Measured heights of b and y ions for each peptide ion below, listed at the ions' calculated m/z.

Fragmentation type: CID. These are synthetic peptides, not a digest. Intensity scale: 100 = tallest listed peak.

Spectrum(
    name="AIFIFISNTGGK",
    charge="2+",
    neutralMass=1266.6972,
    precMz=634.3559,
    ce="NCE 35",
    mz=[185.128,204.134,261.156,282.143,332.197,338.685,362.203,412.219,445.281,468.761,476.246,542.295,563.278,592.349,676.362,705.433,792.465,823.431,906.508,936.515,1007.556,1064.578,1083.583,1121.599],
    intensity=[2,4,12,1,41,1,17,4,40,2,65,61,88,53,65,61,45,100,7,29,16,6,28,10],
    ann=["b2","y2","y3","y6++","b3","y7++","y4","y8++","b4","y9++","y5","y10++","y6","b5","y7","b6","b7","y8","b8","y9","b9","b10","y10","b11"]
)

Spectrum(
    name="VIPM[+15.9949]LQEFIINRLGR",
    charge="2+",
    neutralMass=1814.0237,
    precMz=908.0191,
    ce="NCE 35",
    mz=[310.213,345.224,421.272,457.248,501.326,559.327,570.332,615.369,623.357,679.899,698.391,728.453,735.911,753.417,792.453,801.943,827.433,841.537,858.485,974.502,988.605,1087.586,1117.648,1200.670,1245.706,1314.713,1358.790,1470.814,1505.826,1583.898,1602.878,1640.919],
    intensity=[3,12,3,6,14,15,8,23,5,21,22,24,8,11,17,100,25,32,19,3,41,9,13,10,16,3,6,6,2,2,1,9],
    ann=["b3","y3","y7++","b4","y4","y9++","b5","y5","y10++","y11++","b6","y6","b12++","y12++","b13++","y13++","b7","y7","y14++","b8","y8","b9","y9","b10","y10","b11","y11","b12","y12","b13","y13","b14"]
)

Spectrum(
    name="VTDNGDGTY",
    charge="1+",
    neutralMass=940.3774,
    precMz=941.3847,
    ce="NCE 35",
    mz=[316.150,340.150,430.193,455.177,487.215,512.199,602.242,626.242,659.263,741.269,760.311,842.316],
    intensity=[1,1,14,1,14,11,98,57,16,56,100,21],
    ann=["b3","y3","b4","y4","b5","y5","b6","y6","b7","y7","b8","y8"]
)

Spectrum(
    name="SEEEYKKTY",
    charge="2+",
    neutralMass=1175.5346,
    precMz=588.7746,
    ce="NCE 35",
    mz=[182.081,217.082,270.163,283.129,346.124,351.695,411.224,416.216,475.167,480.737,498.238,539.319,545.259,638.230,702.382,766.325,831.425,894.420,960.467,995.468,1089.510],
    intensity=[6,23,4,22,11,1,14,1,29,78,100,14,10,12,31,9,21,47,28,8,1],
    ann=["y1","b2","y4++","y2","b3","y5++","y3","y6++","b4","y7++","b8++","y4","y8++","b5","y5","b6","y6","b7","y7","b8","y8"]
)

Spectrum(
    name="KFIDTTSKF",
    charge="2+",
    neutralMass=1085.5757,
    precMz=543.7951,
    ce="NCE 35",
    mz=[166.086,241.634,276.171,292.158,294.181,303.168,381.213,389.255,397.208,406.213,461.256,479.748,482.261,504.282,583.309,605.329,698.336,706.377,793.409,811.420,921.504,958.488],
    intensity=[16,1,10,1,11,1,10,20,3,2,13,2,9,51,48,6,32,22,64,56,45,100],
    ann=["y1","y4++","b2","y5++","y2","b5++","y3","b3","b7++","y7++","b8++","y8++","y4","b4","y5","b5","y6","b6","b7","y7","b8","y8"]
)

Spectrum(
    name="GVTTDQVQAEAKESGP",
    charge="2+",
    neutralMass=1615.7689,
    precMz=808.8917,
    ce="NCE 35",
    mz=[258.145,260.124,359.193,389.167,474.219,508.256,517.262,572.286,588.299,602.278,679.333,680.323,701.346,717.341,722.849,730.847,751.360,780.381,788.378,829.405,900.442,916.437,1015.505,1029.485,1100.522,1143.564,1228.617,1258.591,1357.659,1359.639,1444.691,1460.686,1501.713],
    intensity=[2,5,1,5,4,1,54,4,55,8,10,6,33,38,56,36,100,1,47,18,35,43,26,34,47,16,19,10,36,5,38,1,13],
    ann=["b3","y3","b4","y4","b5","y10++","y5","y11++","y6","b6","b13++","y13++","b7","y7","b14++","y14++","b15++","y15++","y8","b8","b9","y9","y10","b10","b11","y11","b12","y12","b13","y13","b14","y14","b15"]
)

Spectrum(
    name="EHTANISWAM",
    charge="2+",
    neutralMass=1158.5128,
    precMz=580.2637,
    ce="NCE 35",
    mz=[221.095,267.109,277.122,333.664,368.156,377.180,407.175,439.194,470.220,494.207,505.738,553.237,607.291,666.321,721.334,753.353,792.371,893.419,939.432,1010.469,1030.477],
    intensity=[23,1,1,1,1,1,17,3,16,35,100,8,5,51,2,24,1,2,67,49,1],
    ann=["y2","b2","b5++","b6++","b3","b7++","y3","b4","b8++","y4","b9++","b5","y5","b6","y6","b7","y7","y8","b8","b9","y9"]
)